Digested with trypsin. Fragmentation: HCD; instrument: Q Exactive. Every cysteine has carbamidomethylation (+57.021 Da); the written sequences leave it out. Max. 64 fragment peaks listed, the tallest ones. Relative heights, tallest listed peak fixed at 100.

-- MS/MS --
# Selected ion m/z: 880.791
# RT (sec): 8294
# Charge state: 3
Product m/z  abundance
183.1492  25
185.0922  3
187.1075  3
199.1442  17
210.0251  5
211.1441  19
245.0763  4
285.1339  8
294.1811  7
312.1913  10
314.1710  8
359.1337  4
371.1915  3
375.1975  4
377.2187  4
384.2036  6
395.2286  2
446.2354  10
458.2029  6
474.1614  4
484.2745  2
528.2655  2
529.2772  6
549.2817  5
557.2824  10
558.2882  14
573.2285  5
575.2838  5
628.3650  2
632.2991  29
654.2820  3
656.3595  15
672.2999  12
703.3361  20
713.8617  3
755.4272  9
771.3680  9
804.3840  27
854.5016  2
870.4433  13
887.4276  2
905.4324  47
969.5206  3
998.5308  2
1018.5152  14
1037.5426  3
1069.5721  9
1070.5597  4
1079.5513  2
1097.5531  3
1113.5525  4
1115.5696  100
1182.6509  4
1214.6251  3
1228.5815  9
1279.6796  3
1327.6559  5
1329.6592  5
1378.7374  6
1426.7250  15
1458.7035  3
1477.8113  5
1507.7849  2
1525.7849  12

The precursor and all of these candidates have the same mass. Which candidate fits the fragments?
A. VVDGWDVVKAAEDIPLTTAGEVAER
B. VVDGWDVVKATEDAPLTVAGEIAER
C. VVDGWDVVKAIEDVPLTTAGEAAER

Answer: C
Matching b and y ions: 10 for A, 10 for B and 27 for C.

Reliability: confident, 99%
Peak labels:
183.1492,internal PL-CO
199.1442,b(2)
211.1441,internal PL
245.0763,internal ED
294.1811,internal PLT-H2O
312.1913,internal PLT
314.1710,b(3)
359.1337,internal DGW
371.1915,b(4)
375.1975,y(3)
446.2354,y(4)
458.2029,internal VDGW
474.1614,internal DGWD
484.2745,internal PLTTA
549.2817,y(11)-H2O++
558.2882,y(11)++
575.2838,y(5)
632.2991,y(6)
654.2820,b(6)-H2O
656.3595,b(12)++
672.2999,b(6)
703.3361,y(7)
713.8617,b(13)++
771.3680,b(7)
804.3840,y(8)
870.4433,b(8)
887.4276,y(9)-H2O
905.4324,y(9)
969.5206,b(18)++
998.5308,b(9)
1018.5152,y(10)
1069.5721,b(10)
1097.5531,y(11)-H2O
1115.5696,y(11)
1182.6509,b(11)
1214.6251,y(12)
1329.6592,y(13)
1426.7250,b(13)
1458.7035,y(14)
1507.7849,b(14)-H2O
1525.7849,b(14)